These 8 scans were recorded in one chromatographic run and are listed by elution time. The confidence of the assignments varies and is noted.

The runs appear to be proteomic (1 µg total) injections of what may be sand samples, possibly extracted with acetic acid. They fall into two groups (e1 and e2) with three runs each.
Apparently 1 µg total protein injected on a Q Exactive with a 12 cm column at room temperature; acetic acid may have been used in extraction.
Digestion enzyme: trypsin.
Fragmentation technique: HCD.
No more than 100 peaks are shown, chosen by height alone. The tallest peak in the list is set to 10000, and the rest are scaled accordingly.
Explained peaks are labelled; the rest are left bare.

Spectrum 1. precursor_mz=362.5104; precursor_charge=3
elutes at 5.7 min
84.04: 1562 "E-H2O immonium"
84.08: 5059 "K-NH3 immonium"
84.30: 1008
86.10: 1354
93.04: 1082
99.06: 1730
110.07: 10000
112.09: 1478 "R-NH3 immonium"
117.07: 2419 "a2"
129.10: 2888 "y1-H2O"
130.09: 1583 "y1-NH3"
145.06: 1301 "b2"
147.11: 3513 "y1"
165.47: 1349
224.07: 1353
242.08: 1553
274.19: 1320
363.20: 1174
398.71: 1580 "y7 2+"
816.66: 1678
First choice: SGSGSERGGYK selected as M+1 - likely, 75% or something unlisted - long shot, 25%

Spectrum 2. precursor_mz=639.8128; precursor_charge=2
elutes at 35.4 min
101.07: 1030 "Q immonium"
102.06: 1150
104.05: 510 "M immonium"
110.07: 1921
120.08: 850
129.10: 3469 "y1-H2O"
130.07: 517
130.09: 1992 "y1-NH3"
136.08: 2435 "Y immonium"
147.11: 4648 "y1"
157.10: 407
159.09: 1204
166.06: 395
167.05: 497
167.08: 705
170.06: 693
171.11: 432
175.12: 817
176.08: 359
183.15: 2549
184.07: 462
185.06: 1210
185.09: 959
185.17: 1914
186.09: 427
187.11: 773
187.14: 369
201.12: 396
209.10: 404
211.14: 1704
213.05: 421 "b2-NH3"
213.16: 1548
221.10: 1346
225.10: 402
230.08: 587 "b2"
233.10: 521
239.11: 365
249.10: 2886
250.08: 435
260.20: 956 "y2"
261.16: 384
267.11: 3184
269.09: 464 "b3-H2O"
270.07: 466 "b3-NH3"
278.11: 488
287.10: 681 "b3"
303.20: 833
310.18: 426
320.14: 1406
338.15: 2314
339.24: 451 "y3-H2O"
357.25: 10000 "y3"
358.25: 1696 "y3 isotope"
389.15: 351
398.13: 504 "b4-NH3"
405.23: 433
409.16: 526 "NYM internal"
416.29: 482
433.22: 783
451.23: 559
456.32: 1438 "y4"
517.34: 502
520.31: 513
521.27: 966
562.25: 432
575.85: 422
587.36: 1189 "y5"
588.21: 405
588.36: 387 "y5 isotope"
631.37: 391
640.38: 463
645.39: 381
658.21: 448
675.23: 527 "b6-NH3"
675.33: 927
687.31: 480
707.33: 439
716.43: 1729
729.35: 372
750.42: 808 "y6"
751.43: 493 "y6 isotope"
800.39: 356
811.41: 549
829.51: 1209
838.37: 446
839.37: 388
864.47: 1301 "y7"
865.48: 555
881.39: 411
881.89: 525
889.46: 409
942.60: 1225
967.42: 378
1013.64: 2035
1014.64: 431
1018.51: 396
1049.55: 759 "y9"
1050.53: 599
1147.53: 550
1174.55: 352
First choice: NN[+0.9840]GQNYMVPIK - very likely, 95% or N[+0.9840]NGQNYMVPIK - long shot, 5%
Modifications: deamidation on N2
Formula: C55H87N15O18S
Theoretical neutral mass: 1277.6074 Da
Precursor error: +2.8 ppm

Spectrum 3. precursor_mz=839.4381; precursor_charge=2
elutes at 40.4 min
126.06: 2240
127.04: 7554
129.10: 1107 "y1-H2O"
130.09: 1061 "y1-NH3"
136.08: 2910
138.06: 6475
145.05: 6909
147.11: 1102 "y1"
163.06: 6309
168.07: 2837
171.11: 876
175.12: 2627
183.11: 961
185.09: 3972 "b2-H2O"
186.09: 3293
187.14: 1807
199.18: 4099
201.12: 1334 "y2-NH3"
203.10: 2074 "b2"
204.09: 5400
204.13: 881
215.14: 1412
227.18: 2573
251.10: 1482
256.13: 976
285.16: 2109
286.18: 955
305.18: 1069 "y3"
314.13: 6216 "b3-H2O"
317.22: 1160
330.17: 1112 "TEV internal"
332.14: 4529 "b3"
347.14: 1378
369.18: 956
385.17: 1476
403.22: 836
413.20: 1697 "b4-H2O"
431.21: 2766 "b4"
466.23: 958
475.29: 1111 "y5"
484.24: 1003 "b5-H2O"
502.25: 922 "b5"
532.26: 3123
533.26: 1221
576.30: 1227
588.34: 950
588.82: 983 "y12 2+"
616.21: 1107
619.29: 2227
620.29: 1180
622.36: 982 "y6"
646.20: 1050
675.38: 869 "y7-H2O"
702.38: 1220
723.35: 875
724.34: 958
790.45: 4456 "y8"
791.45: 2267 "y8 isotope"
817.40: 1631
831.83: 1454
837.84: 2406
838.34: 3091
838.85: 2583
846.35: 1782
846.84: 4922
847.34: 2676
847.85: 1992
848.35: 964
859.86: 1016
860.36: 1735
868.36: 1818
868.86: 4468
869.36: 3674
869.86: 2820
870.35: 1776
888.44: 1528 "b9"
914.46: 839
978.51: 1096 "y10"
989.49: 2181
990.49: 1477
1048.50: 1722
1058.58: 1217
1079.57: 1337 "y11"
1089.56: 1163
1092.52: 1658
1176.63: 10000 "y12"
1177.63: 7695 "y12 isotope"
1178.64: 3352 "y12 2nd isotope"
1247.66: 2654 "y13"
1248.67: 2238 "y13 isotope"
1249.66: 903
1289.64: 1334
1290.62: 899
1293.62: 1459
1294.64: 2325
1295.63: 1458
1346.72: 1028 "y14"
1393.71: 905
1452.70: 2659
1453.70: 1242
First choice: TTEVAPTSTPAFGLSAK - near certain, 99%
Modifications: none
Formula: C74H120N18O26
Theoretical neutral mass: 1676.8621 Da
Precursor error: -0.3 ppm

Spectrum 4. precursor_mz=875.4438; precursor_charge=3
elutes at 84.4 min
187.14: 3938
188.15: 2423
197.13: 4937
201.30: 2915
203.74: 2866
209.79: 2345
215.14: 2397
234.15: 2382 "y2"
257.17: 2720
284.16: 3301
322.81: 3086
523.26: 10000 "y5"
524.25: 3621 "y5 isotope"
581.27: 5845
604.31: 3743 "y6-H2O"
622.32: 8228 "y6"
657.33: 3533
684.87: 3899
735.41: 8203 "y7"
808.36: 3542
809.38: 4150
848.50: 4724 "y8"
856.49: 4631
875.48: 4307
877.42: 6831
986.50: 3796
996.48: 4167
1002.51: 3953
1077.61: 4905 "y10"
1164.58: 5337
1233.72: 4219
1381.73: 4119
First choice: GTLTMC[+57.0215]GGPPPSSFGVTQLIVSAMSK selected as M+1 - toss-up, 60% or something unlisted - toss-up, 40%

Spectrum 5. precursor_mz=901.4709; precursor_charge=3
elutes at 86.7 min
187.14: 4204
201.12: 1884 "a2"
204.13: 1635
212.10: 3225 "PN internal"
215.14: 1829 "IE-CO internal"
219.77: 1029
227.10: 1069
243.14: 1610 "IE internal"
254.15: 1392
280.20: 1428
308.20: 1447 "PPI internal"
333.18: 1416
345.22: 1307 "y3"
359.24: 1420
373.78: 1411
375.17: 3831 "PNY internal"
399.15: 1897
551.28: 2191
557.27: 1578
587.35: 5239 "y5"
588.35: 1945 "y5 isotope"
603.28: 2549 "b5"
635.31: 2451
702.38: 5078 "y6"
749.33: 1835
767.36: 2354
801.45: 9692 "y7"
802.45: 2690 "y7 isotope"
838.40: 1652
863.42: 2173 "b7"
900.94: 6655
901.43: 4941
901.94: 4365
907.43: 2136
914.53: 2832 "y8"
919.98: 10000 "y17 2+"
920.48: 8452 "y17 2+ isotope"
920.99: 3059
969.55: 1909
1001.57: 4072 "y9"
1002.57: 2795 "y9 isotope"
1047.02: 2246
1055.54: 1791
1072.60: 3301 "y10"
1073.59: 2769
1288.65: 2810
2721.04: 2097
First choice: DLPNYLFPPINESEASIVDIEAVR selected as M+1 - very likely, 90%
Modifications: none
Formula: C122H189N29O40
Theoretical neutral mass: 2700.3647 Da

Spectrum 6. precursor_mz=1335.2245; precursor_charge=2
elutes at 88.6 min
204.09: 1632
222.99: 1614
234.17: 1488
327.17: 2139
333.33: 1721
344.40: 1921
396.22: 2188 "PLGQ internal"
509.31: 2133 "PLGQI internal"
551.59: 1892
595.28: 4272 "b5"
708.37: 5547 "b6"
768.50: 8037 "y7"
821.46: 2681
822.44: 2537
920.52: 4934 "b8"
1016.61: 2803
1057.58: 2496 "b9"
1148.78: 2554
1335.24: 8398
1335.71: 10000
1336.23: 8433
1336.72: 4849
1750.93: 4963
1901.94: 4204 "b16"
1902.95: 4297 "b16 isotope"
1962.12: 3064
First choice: N[+0.9840]TIQHILVHMENEDILPLGQILK - likely, 65% or NTIQ[+0.9840]HILVHMENEDILPLGQILK - long shot, 20% or something unlisted - long shot, 15%

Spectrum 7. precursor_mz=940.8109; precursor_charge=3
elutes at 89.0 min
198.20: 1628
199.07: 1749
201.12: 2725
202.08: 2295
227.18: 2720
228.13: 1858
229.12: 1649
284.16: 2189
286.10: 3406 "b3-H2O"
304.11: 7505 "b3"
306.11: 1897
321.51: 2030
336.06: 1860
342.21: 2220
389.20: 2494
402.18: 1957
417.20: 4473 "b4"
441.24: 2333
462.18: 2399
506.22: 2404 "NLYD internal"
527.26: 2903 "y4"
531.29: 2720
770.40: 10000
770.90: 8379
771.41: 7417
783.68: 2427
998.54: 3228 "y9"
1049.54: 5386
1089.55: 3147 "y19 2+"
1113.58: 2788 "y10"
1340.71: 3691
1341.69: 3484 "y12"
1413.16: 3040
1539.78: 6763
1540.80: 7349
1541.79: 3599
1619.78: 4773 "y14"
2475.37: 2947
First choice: TSDLLLLMSNLYDIDN[+0.9840]GSLTLSHQR - very likely, 90%
Modifications: deamidation on N16
Formula: C121H198N32O43S
Theoretical neutral mass: 2819.4011 Da
Precursor error: +3.5 ppm

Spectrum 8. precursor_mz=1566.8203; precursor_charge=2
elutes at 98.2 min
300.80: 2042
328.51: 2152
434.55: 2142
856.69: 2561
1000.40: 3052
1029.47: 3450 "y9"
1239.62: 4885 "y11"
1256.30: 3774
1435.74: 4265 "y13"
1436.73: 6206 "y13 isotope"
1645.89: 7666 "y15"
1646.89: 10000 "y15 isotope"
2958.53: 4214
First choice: FTNEVDVGQIGINVPIPVPLPMFSFTGSR selected as M+1 - toss-up, 55% or something unlisted - toss-up, 45%